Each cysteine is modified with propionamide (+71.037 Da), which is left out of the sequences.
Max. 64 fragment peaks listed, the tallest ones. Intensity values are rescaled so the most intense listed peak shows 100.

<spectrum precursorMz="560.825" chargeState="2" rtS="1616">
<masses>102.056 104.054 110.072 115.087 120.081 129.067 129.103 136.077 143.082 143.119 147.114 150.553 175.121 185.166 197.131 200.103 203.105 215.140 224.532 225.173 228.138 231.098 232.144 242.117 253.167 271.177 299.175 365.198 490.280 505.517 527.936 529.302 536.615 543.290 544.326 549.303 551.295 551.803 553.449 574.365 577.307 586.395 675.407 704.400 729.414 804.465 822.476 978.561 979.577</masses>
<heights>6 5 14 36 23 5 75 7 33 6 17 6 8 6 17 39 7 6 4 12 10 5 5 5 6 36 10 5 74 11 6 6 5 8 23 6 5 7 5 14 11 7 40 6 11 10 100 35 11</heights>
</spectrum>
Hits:
1) AAGVFTTNLVK 0.99
Explained intensity: 59% | Backbone bonds with an ion: 6 of 10 | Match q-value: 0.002
Fragment matches: y1+ 147.114, y5+ 574.365, y6+ 675.407, y7+ 822.476, y9+ 978.561, b2+ 143.082, b3+ 200.103, b4+ 299.175, y1-H2O+ 129.103, y7-H2O+ 804.465, a2+ 115.087, a4+ 271.177, AG internal 129.067, TT internal 203.105, immonium F 120.081

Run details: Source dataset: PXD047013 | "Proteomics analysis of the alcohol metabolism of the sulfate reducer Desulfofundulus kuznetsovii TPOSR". The origin of the sample is Desulfofundulus sp. TPOSR. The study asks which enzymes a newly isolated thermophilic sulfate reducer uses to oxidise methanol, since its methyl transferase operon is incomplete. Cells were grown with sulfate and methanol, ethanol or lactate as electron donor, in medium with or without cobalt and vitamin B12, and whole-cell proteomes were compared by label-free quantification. Conditions of this sample: strain: TPOSR (DSM 110707); genome: GCF_011393055.1; material: cells; treatment: lactate (20 mM) as electron donor; time: mid-exponential phase. Protease used: trypsin. The spectra come from Orbitrap Exploris 480, and fragmentation was by HCD.